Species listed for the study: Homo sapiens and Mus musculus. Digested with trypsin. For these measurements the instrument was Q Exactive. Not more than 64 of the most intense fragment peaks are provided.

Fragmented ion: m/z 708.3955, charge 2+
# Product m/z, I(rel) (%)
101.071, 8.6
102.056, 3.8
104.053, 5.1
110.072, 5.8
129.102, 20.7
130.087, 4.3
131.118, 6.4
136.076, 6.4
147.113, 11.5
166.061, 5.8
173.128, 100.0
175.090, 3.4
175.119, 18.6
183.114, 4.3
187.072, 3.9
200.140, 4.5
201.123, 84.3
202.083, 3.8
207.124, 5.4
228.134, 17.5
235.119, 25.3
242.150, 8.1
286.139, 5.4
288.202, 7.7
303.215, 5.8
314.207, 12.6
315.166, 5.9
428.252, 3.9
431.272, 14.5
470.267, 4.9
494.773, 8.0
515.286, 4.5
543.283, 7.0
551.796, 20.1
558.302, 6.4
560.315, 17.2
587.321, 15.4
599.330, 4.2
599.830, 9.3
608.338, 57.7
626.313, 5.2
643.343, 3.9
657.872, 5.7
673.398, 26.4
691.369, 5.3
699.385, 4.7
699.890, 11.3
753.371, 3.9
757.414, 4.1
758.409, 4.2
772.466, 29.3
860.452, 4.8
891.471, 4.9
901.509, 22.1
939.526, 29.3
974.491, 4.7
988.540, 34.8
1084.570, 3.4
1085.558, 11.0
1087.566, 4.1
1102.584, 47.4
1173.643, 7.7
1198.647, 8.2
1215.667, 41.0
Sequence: TVLNSEVLEQRK
Match probability: 99%
Could also be: none found
Mods: none
Monoisotopic mass: 1414.7780 Da
Bonds covered: 11 of 11
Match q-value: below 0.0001
Organism: Homo sapiens
Neutral mass: 1414.776 Da
Annotated peaks: 101.071 = Imm-Q; 102.056 = Imm-E; 129.102 = y1-H2O+; 130.087 = y1-NH3+; 147.113 = y1+; 173.128 = a2+; 183.114 = b2-H2O+; 200.140 = internal-LN-CO; 201.123 = b2+; 202.083 = internal-NS; 228.134 = internal-LN; 303.215 = y2+; 314.207 = b3+; 315.166 = internal-LNS; 428.252 = b4+; 431.272 = y3+; 494.773 = y8++; 515.286 = b5+; 543.283 = y4-NH3+; 551.796 = y9++; 560.315 = y4+; 599.330 = y10-H2O++; 599.830 = y10-NH3++; 608.338 = y10++; 626.313 = b6-H2O+; 657.872 = y11++; 673.398 = y5+; 699.385 = parent-H2O++; 772.466 = y6+; 901.509 = y7+; 988.540 = y8+; 1084.570 = y9-H2O+; 1085.558 = y9-NH3+; 1102.584 = y9+; 1198.647 = y10-NH3+; 1215.667 = y10+